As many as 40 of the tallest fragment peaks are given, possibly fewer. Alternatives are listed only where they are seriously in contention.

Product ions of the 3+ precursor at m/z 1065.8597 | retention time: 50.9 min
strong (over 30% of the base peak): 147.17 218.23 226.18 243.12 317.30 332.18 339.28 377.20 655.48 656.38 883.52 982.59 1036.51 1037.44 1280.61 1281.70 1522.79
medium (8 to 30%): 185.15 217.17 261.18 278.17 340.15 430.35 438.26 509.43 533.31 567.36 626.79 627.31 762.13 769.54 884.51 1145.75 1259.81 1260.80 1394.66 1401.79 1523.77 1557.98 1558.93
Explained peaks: 147.17 is y1 +K; 218.23 is y2 +A; 317.30 is y3 +V; 430.35 is y4 +I; 655.48 is y6 +PQ; 769.54 is y7 +N; 883.52 is y8 +N; 982.59 is y9 +V; 1145.75 is y10 +Y; 1259.81 is y11 +N; 1036.51 is b8; 567.36 is b9++ +P; 1280.61 is b10 +F; 1522.79 is b12 +IE; 762.13 is b12++; 656.38 is y6 iso1; 884.51 is y8 iso1; 1037.44 is b8 iso1; 1260.80 is y11 iso1; 1281.70 is b10 iso1; 1523.77 is b12 iso1
Likeliest peptide: LYDFMHDNPFIEMLAVNYVNNPQIVAK (99%)
Precursor mass error: +0.1 ppm; Explained intensity: 60%; Backbone bonds with an ion: 14 of 26; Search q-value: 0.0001; Protein match: Uncharacterized protein LOC409180 isoform X1 (LOC409180, A0A7M7IMH5); Protein positions: 321-347; Neutral mass: 3194.557 Da; Residues whose order the peaks leave open: L1-N8, I11-E12, M13-V16, P22-Q23

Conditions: Derived from Apis mellifera. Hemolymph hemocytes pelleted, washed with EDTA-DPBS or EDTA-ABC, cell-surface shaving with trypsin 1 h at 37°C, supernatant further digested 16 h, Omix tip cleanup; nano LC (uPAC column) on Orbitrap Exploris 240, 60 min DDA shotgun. Sample conditions: material: hemocytes; extract: cell-surface tryptic shaving peptides. The peptides result from digestion with trypsin. Fragmentation by HCD; spectra measured on Orbitrap Exploris 240. Fragment m/z values are accurate only to about 0.5.